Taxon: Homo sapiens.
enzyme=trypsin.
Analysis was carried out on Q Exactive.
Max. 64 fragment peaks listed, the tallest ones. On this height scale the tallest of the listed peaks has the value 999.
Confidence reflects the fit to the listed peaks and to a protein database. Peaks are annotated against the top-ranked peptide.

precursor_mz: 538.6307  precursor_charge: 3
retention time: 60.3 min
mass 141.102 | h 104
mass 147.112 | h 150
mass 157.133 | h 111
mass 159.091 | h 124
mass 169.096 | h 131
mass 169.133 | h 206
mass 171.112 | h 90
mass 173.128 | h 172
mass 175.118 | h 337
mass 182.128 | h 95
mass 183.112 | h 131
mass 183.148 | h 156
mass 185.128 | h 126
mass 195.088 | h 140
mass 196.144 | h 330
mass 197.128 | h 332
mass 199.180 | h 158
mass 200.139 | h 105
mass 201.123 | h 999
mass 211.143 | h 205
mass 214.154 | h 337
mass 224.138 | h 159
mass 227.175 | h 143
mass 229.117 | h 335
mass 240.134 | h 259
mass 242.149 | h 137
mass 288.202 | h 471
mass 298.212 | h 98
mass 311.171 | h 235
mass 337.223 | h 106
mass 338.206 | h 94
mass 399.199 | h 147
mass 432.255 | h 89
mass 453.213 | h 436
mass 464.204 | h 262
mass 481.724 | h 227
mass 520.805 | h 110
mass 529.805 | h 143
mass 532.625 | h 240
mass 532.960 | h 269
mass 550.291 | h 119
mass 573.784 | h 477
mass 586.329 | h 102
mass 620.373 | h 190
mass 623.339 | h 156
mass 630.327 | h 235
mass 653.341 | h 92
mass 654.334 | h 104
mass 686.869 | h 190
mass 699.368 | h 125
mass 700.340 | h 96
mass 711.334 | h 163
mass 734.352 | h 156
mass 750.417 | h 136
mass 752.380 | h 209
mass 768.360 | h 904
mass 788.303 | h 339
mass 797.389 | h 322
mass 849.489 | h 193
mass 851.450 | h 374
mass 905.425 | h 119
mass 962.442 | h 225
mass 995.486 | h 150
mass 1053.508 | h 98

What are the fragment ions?
y1 +R = 175.118, y7 = 711.334, y8 +G = 768.360, y9 +H = 905.425, y9++ = 453.213, y10 +G = 962.442, y10++ = 481.724, y12++ +AL = 573.784, y13++ +L = 630.327, y14++ +L = 686.869, b2 +QI = 242.149, b2-H2O = 224.138, b3-H2O = 337.223, b3-NH3 = 338.206, a2 = 214.154, p-H2O+++ = 532.625, internal LLA = 298.212, p-H2O+++ iso1 = 532.960

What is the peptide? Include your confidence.
QILLALGHGGSAYSAR
ID confidence: 0.99

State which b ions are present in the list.
b2.

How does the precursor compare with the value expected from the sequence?
Using the theoretical m/z of 538.6301, one obtains an error of +1.1 ppm.

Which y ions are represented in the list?
y1, y7, y8, y9, y10, y12, y13 and y14.